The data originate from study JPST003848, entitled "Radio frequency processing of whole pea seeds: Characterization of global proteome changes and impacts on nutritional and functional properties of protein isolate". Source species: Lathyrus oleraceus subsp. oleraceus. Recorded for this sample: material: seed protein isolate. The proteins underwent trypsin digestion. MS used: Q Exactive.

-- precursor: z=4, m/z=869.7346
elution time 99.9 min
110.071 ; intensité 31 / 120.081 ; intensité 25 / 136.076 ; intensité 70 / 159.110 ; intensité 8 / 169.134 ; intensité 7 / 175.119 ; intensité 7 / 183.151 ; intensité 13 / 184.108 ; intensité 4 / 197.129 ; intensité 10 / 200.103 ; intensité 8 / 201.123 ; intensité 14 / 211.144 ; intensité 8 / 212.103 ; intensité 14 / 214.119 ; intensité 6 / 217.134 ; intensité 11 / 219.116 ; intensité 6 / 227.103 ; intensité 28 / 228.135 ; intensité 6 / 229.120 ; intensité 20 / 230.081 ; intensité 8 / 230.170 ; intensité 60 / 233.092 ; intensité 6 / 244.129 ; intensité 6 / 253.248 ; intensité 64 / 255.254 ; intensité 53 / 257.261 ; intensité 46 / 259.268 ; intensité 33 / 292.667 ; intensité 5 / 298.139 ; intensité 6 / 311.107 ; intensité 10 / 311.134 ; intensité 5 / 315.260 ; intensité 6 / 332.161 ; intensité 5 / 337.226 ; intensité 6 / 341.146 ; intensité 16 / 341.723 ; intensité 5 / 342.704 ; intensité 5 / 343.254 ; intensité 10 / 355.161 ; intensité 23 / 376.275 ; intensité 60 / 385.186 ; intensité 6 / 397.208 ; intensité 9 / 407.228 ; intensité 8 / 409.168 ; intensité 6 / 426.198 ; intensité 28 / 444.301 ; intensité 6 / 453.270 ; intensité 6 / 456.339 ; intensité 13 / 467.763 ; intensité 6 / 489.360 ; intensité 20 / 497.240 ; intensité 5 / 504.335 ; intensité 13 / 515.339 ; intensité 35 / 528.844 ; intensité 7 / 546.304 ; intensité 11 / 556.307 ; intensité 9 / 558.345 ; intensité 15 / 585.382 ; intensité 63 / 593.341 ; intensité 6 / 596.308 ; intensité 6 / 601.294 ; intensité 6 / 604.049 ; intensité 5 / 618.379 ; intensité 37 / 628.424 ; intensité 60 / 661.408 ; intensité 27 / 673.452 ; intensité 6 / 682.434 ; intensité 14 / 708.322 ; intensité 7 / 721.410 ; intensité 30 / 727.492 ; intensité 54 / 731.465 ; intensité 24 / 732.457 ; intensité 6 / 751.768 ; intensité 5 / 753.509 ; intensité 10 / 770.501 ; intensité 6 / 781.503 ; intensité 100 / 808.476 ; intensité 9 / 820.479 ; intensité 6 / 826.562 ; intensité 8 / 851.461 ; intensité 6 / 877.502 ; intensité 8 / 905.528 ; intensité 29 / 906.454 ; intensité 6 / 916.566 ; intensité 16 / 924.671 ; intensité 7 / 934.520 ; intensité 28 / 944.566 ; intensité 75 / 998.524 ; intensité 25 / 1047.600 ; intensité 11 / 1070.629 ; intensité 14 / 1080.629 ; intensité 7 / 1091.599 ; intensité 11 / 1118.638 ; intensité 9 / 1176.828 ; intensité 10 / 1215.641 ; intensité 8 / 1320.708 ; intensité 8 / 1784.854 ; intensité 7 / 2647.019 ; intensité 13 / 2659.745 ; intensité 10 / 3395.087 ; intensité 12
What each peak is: imm H 110.071, imm F 120.081, imm Y 136.076, VGG internal 214.119, GGL internal 228.135, tag ion 230.170, y1 376.275, y6(2+) 453.270, y2 489.360, b3 558.345, y4 661.408, b4 721.410, y5 808.476, b5 820.479, b6 877.502, y6 905.528, b7 934.520, b8 1047.600, b9 1118.638
Assignment: (+229.16)-NTLYVGGLAEEVNESILHAAFIPFGDIK(+229.16)
Certainty: high, 90%
Mods: a TMT 6/10/11-plex tag on the N-terminus and a TMT 6/10/11-plex tag on K28
Elemental formula: C155[13C]8H253N35[15N]2O46
Error: +8.3 ppm
Backbone bonds with an ion: 12 of 27
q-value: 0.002
Protein's organism: Pisum sativum
Residues whose order the peaks leave open: N1-L3, E10-I22, G25-D26
Likely also present: (+229.16)-LLEPVYM(+15.99)VEIQAPEQALGGIYSVLNQK(+229.16), 4+, precursor 869.99. Ions: b2 456.339, y2 504.335, b3 585.382, y3 618.379, b4 682.434, y4 731.465, b5 781.503, b6 944.566, y7 1080.629, b7 1091.599